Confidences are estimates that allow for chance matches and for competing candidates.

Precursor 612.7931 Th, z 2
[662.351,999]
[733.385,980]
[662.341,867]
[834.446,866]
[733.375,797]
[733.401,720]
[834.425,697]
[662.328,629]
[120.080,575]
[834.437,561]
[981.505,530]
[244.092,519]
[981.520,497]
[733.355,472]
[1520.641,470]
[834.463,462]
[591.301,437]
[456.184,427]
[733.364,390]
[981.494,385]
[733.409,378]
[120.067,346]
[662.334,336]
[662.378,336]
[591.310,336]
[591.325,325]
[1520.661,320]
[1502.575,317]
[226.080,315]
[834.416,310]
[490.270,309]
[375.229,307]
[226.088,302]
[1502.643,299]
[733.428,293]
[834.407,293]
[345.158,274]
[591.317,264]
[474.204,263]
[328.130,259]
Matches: {"ENFTAATDLSR": 0.99}
Mods: none | Bonds covered: 7 of 10 | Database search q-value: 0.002 | Organism: Homo sapiens | Observed mass: 1223.572 Da | Residues the ladder does not order: E1-N2, L9-R11
Peak labels: 375.229 is y3, 490.270 is y4, 591.310 is y5, 662.351 is y6, 733.385 is y7, 834.437 is y8, 981.505 is y9, 244.092 is b2, 226.080 is b2-H2O, 474.204 is b4-H2O, 120.080 is immonium F

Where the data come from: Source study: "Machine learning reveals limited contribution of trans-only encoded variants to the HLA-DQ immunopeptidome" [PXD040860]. The origin of the sample is Homo sapiens. Sample details: run type: fraction series; strain: IHW09060; material: HLA-homozygous B lymphoblastoid cells; medium: RPMI with 15% fetal bovine serum and sodium pyruvate; extract: HLA-DQ-bound peptides (SPVL3 antibody affinity eluate); fraction: RP-HPLC fraction 18. No enzymatic digestion preceded the measurement of these peptides. Data were collected on TripleTOF 5600.